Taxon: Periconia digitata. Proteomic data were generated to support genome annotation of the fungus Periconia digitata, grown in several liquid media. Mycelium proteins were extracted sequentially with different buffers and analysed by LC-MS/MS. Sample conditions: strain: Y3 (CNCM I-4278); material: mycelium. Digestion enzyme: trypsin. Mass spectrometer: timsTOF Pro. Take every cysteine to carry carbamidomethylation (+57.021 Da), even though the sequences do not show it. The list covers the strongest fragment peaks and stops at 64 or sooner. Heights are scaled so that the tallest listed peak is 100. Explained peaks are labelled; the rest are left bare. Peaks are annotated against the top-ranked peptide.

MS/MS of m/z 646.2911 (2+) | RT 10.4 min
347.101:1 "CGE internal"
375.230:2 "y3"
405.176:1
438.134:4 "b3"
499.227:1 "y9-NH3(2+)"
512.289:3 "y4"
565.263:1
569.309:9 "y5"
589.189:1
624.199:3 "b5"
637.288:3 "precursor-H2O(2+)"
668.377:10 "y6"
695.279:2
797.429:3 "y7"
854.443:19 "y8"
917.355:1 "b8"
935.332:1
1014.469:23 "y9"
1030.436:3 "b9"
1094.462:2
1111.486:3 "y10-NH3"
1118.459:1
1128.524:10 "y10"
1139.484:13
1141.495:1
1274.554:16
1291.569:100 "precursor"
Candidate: YNCGEVGHLSR, probability 99%
Modified residues: only the fixed ones
Formula: C53H82N18O18S
Monoisotopic mass: 1290.5775 Da
Precursor error: -7.6 ppm
Cleavages seen: 9 of 10
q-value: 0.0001
Protein match: CCHC-type domain-containing protein (PDIGIT_LOCUS4234, A0A9W4UA52)
Order not shown by the fragments: S10-R11